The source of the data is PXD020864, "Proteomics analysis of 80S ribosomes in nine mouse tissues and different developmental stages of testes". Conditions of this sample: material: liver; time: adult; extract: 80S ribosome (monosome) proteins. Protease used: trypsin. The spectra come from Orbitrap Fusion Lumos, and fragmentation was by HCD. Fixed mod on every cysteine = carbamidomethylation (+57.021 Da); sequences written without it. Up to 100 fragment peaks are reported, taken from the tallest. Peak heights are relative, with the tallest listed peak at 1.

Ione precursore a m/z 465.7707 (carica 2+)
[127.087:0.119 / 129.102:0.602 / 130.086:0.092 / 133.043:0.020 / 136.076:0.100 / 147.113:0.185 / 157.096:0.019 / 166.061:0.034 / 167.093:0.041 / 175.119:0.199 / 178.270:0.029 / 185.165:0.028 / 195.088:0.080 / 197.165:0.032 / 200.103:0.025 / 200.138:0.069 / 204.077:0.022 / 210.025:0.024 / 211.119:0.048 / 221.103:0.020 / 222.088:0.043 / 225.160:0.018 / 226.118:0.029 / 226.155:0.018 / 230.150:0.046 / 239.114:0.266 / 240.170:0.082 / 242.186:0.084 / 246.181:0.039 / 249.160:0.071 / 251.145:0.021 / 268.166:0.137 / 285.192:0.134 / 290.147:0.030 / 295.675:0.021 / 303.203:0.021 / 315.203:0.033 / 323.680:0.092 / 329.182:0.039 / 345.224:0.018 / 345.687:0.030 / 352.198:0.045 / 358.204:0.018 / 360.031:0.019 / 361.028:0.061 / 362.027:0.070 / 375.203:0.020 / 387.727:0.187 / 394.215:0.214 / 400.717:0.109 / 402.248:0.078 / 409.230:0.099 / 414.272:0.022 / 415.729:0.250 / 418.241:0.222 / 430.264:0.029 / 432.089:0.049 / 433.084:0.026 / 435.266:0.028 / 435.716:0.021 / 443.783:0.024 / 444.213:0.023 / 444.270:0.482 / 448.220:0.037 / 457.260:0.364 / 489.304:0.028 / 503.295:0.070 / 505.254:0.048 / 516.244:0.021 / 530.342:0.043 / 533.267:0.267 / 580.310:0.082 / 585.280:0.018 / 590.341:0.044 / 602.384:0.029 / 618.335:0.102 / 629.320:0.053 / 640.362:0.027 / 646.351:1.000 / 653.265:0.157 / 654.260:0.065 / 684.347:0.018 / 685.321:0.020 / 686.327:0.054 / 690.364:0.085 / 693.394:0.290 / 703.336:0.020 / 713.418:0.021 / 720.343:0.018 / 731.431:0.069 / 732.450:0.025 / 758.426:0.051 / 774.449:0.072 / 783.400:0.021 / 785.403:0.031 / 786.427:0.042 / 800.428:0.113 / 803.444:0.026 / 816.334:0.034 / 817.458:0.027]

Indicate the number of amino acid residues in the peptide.
7 residues long.

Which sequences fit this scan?
LK(+43.01)LDKDR
Confidence: 85%
Other possibilities: none in contention

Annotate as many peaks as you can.
m/z 175.119: y1
m/z 290.147: y2
m/z 418.241: y3
m/z 533.267: y4
m/z 646.351: y5
m/z 323.680: y5++
m/z 817.458: y6
m/z 409.230: y6++
m/z 285.192: b2
m/z 516.244: y4-NH3
m/z 629.320: y5-NH3
m/z 800.428: y6-NH3
m/z 400.717: y6-NH3++
m/z 268.166: b2-NH3
m/z 457.260: prec-NH3++

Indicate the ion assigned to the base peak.
m/z 646.351 corresponds to y5, i.e. the last 5 residues (LDKDR), charge 1+.

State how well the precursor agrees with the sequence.
Against the calculated m/z of 465.7720, the error is -2.8 ppm.

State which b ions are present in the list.
b2.